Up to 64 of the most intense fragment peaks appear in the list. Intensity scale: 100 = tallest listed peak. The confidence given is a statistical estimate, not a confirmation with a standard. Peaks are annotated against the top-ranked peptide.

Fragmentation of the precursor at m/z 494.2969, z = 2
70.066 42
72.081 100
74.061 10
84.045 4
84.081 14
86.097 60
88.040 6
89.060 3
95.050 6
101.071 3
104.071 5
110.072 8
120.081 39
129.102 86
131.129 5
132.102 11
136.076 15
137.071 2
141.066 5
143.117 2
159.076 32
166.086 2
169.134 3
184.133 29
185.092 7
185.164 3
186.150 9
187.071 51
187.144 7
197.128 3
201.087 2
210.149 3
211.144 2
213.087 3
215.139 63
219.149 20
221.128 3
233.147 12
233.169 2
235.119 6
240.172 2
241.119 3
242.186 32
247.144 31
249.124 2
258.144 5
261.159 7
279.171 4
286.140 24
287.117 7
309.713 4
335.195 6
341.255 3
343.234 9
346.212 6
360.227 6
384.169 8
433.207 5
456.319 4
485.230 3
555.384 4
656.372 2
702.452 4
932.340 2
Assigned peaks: 215.139 is y2 +PV, 343.234 is y3 +K, 456.319 is y4 +L, 555.384 is y5 +V, 702.452 is y6 +F, 187.071 is b2 +DA, 286.140 is b3 +V, 433.207 is b4 +F, 197.128 is y2-H2O, 88.040 is a1, 159.076 is a2, 258.144 is a3, 219.149 is internal VF-CO, 242.186 is internal LK, 247.144 is internal VF, 341.255 is internal VLK, 346.212 is internal VFV, 360.227 is internal FVL, 70.066 is imm(P), 72.081 is imm(V), 84.081 is imm(K-NH3), 86.097 is imm(L/I), 120.081 is imm(F)
Possible identities:
1. DAVFVLKPV [very high]
Modified residues: none | Chemical formula: C48H78N10O12 | Mass error: -0.8 ppm | Cleavages seen: 6 of 8 | From protein: Protein-L-histidine N-pros-methyltransferase (METTL9, Q9H1A3) | Residues: 310-318 | Taxon: Homo sapiens | Precursor neutral mass: 986.579 Da

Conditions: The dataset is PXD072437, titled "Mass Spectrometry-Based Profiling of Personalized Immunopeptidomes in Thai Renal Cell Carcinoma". The sample was sourced from Homo sapiens. Measurement was carried out with no protease digestion. Measurements were performed with Q Exactive HF as the instrument.